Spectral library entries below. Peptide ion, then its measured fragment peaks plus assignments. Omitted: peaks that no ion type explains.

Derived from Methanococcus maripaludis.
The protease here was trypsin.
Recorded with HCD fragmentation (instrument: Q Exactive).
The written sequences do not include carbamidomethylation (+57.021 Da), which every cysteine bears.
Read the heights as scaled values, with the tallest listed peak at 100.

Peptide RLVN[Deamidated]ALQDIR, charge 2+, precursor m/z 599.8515
'84.045' '2' [imm Q-NH3]
'86.097' '19' [imm L/I]
'101.072' '2' [imm Q]
'112.088' '3' [imm R-NH3]
'157.109' '4' [y1-H2O]
'158.093' '4' [y1-NH3]
'175.119' '28' [y1]
'253.167' '2' [b2-NH3]
'270.193' '2' [b2]
'271.177' '4' [y2-NH3]
'288.204' '100' [y2]
'341.267' '4' [a3]
'369.262' '7' [b3]
'467.262' '7' [b4-NH3]
'484.289' '42' [b4]
'555.325' '2' [b5]
'591.337' '8' [prec-NH3++]
'668.412' '2' [b6]
'715.411' '25' [y6]
'796.468' '2' [b7]
'830.437' '7' [y7]
'894.471' '4' [b8-NH3]
'911.496' '47' [b8]
'929.506' '2' [y8]
'1042.590' '2' [y9]
Match confidence: confident, 99%

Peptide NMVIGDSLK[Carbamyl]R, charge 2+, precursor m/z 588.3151
'86.097' '39' [imm L/I]
'88.040' '4' [imm D]
'104.053' '8' [imm M]
'175.119' '27' [y1]
'185.165' '12' [int(VI-CO)]
'203.122' '5' [int(MV-CO)]
'213.160' '4' [int(VI)]
'218.096' '82' [a2]
'229.065' '9' [b2-NH3]
'231.116' '3' [int(MV)]
'246.091' '100' [b2]
'317.165' '5' [a3]
'327.149' '6' [b3-H2O]
'328.133' '12' [b3-NH3]
'345.160' '90' [b3]
'346.220' '3' [y2]
'529.311' '8' [y4-NH3]
'546.337' '23' [y4]
'644.336' '3' [y5-NH3]
'661.365' '7' [y5]
'701.359' '21' [y6-NH3]
'718.386' '56' [y6]
'814.445' '33' [y7-NH3]
'831.472' '69' [y7]
'913.512' '13' [y8-NH3]
'930.538' '22' [y8]
Match confidence: probable, 90%

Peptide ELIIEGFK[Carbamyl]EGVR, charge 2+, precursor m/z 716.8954
'102.056' '8' [a1]
'120.081' '52' [imm F]
'175.120' '49' [y1]
'187.072' '7' [int(EG)]
'199.181' '23' [int(LI-CO)]
'215.140' '65' [a2]
'225.124' '12' [b2-H2O]
'227.176' '12' [int(LI)]
'243.135' '100' [b2]
'300.157' '7' [int(IEG)]
'331.210' '16' [y3]
'338.208' '14' [b3-H2O]
'356.219' '37' [b3]
'460.253' '12' [y4]
'631.355' '10' [y5]
'818.418' '20' [y7-NH3]
'835.443' '48' [y7]
'947.460' '23' [y8-NH3]
'964.488' '49' [y8]
'1060.544' '19' [y9-NH3]
'1077.572' '24' [y9]
'1173.630' '7' [y10-NH3]
'1190.653' '7' [y10]
Match confidence: probable, 90%